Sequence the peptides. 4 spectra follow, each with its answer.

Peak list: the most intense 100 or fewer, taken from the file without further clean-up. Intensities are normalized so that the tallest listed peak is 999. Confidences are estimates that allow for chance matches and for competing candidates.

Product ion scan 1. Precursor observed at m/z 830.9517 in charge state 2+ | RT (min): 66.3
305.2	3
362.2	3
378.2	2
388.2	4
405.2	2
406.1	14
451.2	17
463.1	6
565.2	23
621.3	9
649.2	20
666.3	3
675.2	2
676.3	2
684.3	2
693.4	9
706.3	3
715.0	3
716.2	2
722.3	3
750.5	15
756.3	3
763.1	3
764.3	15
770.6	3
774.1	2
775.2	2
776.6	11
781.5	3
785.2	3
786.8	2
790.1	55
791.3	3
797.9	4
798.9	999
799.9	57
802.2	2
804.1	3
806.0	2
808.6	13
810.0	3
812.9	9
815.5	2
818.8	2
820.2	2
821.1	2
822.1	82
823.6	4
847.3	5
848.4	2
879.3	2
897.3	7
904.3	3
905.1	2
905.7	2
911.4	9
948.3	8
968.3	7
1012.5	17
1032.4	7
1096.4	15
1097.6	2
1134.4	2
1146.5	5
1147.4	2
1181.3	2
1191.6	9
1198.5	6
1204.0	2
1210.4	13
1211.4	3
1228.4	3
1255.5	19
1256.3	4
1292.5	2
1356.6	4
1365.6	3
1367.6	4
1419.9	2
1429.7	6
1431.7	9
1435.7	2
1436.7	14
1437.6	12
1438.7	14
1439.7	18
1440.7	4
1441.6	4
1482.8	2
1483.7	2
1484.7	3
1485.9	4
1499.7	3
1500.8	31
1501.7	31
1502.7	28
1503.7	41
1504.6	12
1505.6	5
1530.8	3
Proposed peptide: (+304.21)-TGWTM(+15.99)AQNK(+304.21) (fairly high)
Calculated mass: 1659.8900 Da
Mass error: -0.7 ppm
Bond coverage: 2 of 8
Peaks accounted for:
- 565.2: y(2)
- 649.2: b(3)
- 822.1: parent-H2O^2+

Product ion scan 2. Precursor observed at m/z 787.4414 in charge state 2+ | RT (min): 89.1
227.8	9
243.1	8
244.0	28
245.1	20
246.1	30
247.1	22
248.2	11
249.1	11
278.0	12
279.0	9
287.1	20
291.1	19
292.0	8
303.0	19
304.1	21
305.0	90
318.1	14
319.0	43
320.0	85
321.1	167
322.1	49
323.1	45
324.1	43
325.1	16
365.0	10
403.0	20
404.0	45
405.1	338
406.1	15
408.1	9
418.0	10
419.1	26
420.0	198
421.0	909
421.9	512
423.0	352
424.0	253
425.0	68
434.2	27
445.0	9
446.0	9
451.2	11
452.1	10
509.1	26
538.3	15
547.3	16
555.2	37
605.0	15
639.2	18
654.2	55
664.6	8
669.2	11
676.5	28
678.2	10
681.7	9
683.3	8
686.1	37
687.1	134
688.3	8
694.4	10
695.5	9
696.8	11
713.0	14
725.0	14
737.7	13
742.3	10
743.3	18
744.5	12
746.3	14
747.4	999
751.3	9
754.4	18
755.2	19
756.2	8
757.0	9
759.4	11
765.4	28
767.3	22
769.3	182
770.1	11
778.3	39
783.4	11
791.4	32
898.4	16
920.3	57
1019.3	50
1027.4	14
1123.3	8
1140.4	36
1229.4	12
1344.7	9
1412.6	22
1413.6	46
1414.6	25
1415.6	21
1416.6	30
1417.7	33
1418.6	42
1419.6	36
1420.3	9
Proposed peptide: (+304.21)-ELEDEVPILGR (fairly high)
Calculated mass: 1572.8684 Da
Mass error: -0.1 ppm
Bond coverage: 5 of 10
Peaks accounted for:
- 434.2: b(1)
- 555.2: y(5)
- 654.2: y(6)
- 676.5: b(3)
- 765.4: y(7)-H2O
- 778.3: parent-H2O^2+
- 791.4: b(4)
- 920.3: b(5)
- 1019.3: b(6)
- 1140.4: y(10)

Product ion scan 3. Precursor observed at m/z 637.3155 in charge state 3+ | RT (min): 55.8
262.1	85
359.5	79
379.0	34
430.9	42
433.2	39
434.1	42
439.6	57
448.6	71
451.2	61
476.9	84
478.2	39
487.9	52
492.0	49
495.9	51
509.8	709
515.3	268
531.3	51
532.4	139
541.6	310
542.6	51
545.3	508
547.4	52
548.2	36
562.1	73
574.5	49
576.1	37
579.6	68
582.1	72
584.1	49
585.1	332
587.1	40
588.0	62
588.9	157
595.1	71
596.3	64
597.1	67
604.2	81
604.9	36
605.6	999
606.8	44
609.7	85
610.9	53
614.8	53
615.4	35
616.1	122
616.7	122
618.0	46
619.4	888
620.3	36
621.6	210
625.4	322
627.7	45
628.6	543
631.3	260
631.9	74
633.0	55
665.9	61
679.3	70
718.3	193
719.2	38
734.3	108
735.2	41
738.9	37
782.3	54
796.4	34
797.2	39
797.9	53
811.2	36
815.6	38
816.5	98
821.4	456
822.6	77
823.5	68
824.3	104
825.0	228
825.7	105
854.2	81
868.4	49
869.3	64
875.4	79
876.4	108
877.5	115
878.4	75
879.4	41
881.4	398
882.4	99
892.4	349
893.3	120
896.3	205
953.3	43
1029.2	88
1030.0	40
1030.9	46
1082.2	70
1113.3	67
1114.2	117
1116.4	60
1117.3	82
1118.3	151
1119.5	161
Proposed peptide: (+304.21)-EANVYHASTANGESR (high)
Calculated mass: 1908.9251 Da
Mass error: -0.2 ppm
Bond coverage: 9 of 14
Peaks accounted for:
- 262.1: y(2)
- 434.1: b(1)
- 509.8: b(6)^2+
- 515.3: y(10)^2+
- 545.3: b(7)^2+
- 562.1: y(5)
- 588.9: b(8)^2+
- 619.4: b(3)
- 620.3: b(3) iso1
- 718.3: b(4)
- 719.2: b(4) iso1
- 734.3: y(7)
- 735.2: y(7) iso1
- 738.9: y(14)^2+
- 821.4: y(8)
- 822.6: y(8) iso1
- 825.0: b(13)^2+
- 881.4: b(5)
- 882.4: b(5) iso1
- 892.4: y(9)
- 893.3: y(9) iso1

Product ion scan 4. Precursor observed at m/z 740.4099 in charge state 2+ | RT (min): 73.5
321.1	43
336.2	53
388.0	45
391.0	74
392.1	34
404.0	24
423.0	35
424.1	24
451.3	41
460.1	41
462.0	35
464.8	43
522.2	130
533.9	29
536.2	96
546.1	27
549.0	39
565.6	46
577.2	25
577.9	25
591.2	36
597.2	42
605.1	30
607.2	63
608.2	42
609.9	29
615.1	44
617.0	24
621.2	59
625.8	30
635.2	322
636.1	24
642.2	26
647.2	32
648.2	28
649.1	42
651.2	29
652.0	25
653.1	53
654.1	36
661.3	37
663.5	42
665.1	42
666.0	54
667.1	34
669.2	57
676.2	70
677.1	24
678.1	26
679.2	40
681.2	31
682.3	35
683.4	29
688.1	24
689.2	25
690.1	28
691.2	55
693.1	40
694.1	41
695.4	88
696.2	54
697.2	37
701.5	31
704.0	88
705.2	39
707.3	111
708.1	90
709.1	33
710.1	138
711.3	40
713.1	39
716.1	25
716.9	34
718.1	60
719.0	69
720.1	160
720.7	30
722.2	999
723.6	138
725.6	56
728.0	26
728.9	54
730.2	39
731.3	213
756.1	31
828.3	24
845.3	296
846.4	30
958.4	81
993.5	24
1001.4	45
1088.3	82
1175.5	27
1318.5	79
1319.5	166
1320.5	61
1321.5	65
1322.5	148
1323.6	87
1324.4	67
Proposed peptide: (+304.21)-SSGVPPEVFTR (high)
Calculated mass: 1478.8054 Da
Mass error: -0.1 ppm
Bond coverage: 6 of 10
Peaks accounted for:
- 392.1: b(1)
- 522.2: y(4)
- 536.2: b(3)
- 607.2: a(4)
- 635.2: b(4)
- 636.1: b(4) iso1
- 651.2: y(5)
- 731.3: parent-H2O^2+
- 828.3: y(7)-NH3
- 845.3: y(7)
- 846.4: y(7) iso1
- 958.4: b(7)
- 1001.4: y(9)
- 1088.3: y(10)

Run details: Biological source: Homo sapiens. Anti-FLAG M2 immunoprecipitation from THP-1 lysates, on-bead LysC/trypsin digestion, TMTpro 16-plex labelling, high-pH reversed-phase fractionation into superfractions; nanoAcquity UPLC, 50 cm EasySpray column, Orbitrap Fusion Lumos SPS-MS3. Sample details: strain: THP-1; material: cells, anti-FLAG immunoprecipitate; treatment: anti-FLAG pull-down; mixed bait: parental, FLAG-KANSL2, FLAG-KANSL3, FLAG-KAT8. Protease used: trypsin. Precursors were fragmented using CID; instrument: Orbitrap Fusion Lumos. Fragment tolerance: 0.5 m/z.